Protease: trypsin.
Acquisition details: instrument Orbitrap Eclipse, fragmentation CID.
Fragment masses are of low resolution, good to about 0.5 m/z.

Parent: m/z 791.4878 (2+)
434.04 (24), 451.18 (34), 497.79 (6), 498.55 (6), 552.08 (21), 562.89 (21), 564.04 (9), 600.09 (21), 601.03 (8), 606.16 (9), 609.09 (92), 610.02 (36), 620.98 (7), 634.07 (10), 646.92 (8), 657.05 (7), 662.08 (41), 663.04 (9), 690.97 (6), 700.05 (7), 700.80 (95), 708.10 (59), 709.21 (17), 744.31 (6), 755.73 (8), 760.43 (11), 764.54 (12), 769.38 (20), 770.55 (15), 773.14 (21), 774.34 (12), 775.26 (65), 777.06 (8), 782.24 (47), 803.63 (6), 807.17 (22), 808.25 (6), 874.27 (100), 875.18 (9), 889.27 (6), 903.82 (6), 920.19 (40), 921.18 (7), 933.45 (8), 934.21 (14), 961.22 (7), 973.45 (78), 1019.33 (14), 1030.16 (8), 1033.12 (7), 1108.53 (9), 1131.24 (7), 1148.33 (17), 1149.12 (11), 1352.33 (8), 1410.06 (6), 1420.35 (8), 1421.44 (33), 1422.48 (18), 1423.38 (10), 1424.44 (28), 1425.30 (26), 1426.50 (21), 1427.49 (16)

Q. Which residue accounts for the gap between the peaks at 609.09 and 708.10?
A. The peaks are 99.01 apart, matching valine (V) with residue mass 99.07.

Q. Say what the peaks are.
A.
ion	m/z
y1	451.18
y2	552.08
y3	609.09
y4	708.10
y5	807.17
y6	920.19
y7	1019.33
y8	1148.33
b1	434.04
b2	562.89
b3	662.08
b4	775.26
b5	874.27
b6	973.45
b7	1030.16
b8	1131.24
a3	634.07
prec-H2O++	782.24
b2 M+1	564.04
y3 M+1	610.02
b3 M+1	663.04
y4 M+1	709.21
y5 M+1	808.25
b5 M+1	875.18
y6 M+1	921.18

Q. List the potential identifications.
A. {"(tmtpro)-EEVLVVGTK(tmtpro)": "confident"}

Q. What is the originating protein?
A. Gp32.9 (32.9, B6V2K7), residues 6 to 14.

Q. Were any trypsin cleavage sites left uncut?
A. No missed sites.